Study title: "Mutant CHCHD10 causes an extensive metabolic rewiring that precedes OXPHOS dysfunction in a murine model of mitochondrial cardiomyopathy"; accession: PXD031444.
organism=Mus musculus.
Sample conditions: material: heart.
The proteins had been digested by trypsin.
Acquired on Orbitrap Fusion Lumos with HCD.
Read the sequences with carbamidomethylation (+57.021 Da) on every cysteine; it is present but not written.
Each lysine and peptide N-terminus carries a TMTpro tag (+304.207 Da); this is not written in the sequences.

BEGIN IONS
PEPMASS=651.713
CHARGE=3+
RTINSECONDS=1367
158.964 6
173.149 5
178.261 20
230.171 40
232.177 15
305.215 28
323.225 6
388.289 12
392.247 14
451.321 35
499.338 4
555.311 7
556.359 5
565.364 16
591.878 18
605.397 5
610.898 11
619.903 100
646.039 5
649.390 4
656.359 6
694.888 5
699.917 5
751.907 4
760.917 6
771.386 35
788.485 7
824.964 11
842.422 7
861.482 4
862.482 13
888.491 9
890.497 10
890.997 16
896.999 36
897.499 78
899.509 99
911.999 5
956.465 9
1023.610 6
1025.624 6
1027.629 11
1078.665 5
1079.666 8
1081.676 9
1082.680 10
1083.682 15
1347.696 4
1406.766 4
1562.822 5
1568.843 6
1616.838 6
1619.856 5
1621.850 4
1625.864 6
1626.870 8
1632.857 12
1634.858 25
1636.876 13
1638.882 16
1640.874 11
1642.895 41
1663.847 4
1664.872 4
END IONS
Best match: SYTDANKNK - 0.99
Modified residues: only the fixed ones
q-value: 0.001
Termini: one end was not made by the enzyme
Residues the ladder does not order: none
Marked peaks: {"305.215": "cleaved tag", "392.247": "b1", "451.321": "y1", "499.338": "y3^2", "555.311": "b2", "556.359": "y4^2", "565.364": "y2", "591.878": "y5^2", "646.039": "precursor-NH3^3", "649.390": "y6^2", "656.359": "b3", "694.888": "b7^2", "699.917": "y7^2", "751.907": "b8^2", "771.386": "b4", "842.422": "b5", "956.465": "b6"}